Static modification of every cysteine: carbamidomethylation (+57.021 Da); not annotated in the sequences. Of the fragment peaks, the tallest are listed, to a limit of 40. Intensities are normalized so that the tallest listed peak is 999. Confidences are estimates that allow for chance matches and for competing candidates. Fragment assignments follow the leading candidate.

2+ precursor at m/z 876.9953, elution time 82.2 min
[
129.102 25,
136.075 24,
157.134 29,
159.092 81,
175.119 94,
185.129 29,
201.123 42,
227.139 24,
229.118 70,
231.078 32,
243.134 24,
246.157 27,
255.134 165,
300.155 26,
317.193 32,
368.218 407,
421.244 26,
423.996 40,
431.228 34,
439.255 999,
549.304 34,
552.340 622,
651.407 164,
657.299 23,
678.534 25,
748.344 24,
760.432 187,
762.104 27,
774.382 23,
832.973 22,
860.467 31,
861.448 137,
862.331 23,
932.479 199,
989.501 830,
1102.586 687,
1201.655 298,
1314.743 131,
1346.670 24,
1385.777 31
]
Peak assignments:
  439.255 b(4)
  989.501 y(11)
  1102.586 y(12)
  552.340 b(5)
  368.218 b(3)
  1201.655 y(13)
  932.479 y(10)
  760.432 y(8)
  255.134 b(2)
  651.407 b(6)
  1314.743 y(14)
  175.119 y(1)
  229.118 int(DL)
  201.123 int(DL-CO)
  317.193 y(3)
  1385.777 y(15)
  157.134 int(LA-CO)
  185.129 int(LA)
  246.157 y(2)
  300.155 int(DLA)
  421.244 b(4)-H2O
  227.139 a(2)
Likeliest peptide: [+26.0157]-IDLALVLGGDGTTLAAAR
How sure: probable, 90%
PTMs: an acetaldehyde adduct on the N-terminus
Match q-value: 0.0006
Taxon: Synechocystis sp.
Order not fixed by the main ion series: I1-D2, G9-D10, G11-A15

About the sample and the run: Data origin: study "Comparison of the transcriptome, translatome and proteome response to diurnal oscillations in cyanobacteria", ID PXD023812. This sample is of Synechocystis sp. PCC 6803 substr. GT-I origin. Proteolytic enzyme: trypsin. MS2 spectra: HCD, acquired on Q Exactive HF.